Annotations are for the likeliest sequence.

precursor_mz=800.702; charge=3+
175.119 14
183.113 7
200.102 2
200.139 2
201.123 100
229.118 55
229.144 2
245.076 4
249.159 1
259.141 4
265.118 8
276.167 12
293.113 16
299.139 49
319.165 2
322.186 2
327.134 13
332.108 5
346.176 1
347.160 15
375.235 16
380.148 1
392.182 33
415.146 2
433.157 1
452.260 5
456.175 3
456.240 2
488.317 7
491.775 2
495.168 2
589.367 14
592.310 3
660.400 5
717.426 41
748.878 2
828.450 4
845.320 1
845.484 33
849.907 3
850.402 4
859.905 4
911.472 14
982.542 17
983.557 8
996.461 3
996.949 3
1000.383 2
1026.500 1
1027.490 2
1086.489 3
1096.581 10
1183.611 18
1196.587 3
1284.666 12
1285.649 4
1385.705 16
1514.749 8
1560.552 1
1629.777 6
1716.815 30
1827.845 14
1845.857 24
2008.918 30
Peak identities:
175.119 → y1
201.123 → a2
229.118 → b2
245.076 → DE internal
259.141 → y2-NH3
265.118 → YE-CO internal
276.167 → y2
293.113 → YE internal
299.139 → YY-CO internal
327.134 → YY internal
332.108 → ESD internal
375.235 → y3
380.148 → YES internal
392.182 → b3
433.157 → SDET internal
456.175 → YYE internal
488.317 → y4
491.775 → y9 2+
495.168 → YESD internal
589.367 → y5
592.310 → y11 2+
660.400 → y6
717.426 → y7
748.878 → y14-H2O 2+
828.450 → y8-NH3
845.484 → y8
849.907 → y16-H2O 2+
850.402 → y16-NH3 2+
982.542 → y9
996.461 → y18-NH3 2+
1086.489 → y19 2+
1096.581 → y10
1183.611 → y11
1284.666 → y12
1385.705 → y13
1514.749 → y14
1629.777 → y15
1716.815 → y16
1827.845 → y17-H2O
1845.857 → y17
2008.918 → y18
Shortlist:
- DLYYESDETTSNHQGATIVTR | very strong
Chemical formula: C101H154N28O40; Monoisotopic mass: 2399.0877 Da; Share of listed intensity explained: 88%; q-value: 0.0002; Order not shown by the fragments: D1-L2

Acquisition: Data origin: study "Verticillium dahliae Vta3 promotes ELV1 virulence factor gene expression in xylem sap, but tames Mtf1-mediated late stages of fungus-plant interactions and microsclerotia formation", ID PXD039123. In terms of species, the sample is from Verticillium dahliae JR2. Protein digestion was performed with trypsin. The spectra were recorded on Q Exactive HF. Where isotope peaks gave a fragment's charge, it was converted to its singly charged m/z.